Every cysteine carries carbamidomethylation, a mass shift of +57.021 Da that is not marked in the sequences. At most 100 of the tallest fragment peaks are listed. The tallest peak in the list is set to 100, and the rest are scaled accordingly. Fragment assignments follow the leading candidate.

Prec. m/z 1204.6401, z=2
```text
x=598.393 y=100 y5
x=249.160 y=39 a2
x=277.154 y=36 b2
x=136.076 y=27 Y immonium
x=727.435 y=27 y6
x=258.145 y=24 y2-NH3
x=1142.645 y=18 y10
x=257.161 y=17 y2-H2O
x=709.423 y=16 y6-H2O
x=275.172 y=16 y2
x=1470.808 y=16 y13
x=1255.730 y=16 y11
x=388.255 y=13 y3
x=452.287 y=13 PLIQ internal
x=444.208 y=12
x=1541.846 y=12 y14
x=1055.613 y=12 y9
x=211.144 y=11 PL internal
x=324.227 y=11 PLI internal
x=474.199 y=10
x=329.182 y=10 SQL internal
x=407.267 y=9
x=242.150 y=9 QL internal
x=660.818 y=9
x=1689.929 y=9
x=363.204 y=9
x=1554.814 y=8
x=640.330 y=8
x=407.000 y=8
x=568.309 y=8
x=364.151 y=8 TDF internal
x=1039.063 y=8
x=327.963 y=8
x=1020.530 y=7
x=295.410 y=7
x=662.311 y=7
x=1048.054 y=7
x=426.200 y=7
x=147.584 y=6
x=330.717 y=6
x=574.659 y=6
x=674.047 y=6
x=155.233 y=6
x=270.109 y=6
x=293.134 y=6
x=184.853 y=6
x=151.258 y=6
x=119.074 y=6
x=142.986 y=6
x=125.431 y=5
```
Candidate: YIVGATDFASQLSSQIEPLIQK (90%)
Mods: none; Calculated mass: 2407.2635 Da; Explained intensity: 68%; Bonds covered: 10 of 21; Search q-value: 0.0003

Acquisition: Proteins were digested with trypsin. Spectra from Q Exactive.